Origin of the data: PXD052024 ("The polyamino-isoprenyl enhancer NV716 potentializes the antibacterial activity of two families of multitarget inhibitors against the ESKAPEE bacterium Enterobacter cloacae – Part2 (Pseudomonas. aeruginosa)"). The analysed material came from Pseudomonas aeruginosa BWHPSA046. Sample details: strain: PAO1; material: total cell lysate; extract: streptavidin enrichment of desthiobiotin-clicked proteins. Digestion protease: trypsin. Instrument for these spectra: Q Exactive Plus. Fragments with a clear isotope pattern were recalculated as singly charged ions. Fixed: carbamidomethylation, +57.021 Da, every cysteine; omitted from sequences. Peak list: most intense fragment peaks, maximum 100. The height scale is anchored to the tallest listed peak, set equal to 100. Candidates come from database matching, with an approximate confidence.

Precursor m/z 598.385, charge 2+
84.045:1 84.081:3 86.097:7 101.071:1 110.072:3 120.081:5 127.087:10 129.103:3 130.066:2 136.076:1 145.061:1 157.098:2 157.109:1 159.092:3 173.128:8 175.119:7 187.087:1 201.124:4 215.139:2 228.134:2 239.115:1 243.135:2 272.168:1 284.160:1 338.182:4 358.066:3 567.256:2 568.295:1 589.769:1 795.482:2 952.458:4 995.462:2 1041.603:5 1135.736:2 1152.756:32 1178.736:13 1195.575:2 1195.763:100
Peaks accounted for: y1 175.119 | b7 795.482 | y1-H2O 157.109 | parent 1195.763 | L/I immonium 86.097
Candidate peptides:
1. RK(carb)LPASVLLR: 35%
2. something unlisted: 65%
Measured neutral mass: 1194.755 Da